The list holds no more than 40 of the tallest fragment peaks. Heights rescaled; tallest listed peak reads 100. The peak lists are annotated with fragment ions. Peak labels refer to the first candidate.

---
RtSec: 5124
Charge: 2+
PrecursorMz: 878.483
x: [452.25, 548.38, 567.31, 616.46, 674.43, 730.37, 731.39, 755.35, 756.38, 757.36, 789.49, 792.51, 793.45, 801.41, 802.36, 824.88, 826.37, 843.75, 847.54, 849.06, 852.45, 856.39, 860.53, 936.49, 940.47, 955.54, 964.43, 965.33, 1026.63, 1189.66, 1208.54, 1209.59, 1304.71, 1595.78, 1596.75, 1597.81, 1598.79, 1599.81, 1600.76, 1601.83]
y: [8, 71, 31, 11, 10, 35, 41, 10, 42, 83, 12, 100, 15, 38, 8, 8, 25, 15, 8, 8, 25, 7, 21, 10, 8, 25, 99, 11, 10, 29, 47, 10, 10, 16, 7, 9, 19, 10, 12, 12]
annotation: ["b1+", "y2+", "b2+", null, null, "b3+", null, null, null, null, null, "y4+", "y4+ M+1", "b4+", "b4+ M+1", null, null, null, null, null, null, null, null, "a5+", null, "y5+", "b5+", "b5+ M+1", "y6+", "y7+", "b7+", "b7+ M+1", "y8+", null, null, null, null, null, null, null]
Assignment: (tmtpro)-FDYAYPFPK(tmtpro) (confident)
Modifications: a TMTpro tag on the N-terminus and a TMTpro tag on K9
Molecular formula: C75[13C]14H124N12[15N]4O20
Cleavages seen: 6 of 8
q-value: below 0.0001
Species: Streptomyces formicae
Measured neutral mass: 1754.951 Da

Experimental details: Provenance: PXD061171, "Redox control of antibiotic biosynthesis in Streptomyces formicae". The sample was obtained from Streptomyces formicae. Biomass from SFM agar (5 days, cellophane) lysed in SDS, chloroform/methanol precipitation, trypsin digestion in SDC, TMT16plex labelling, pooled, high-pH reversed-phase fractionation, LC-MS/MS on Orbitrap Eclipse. Protease: trypsin. Spectra from Orbitrap Eclipse, fragmentation method CID. Fragment m/z values are accurate only to about 0.5.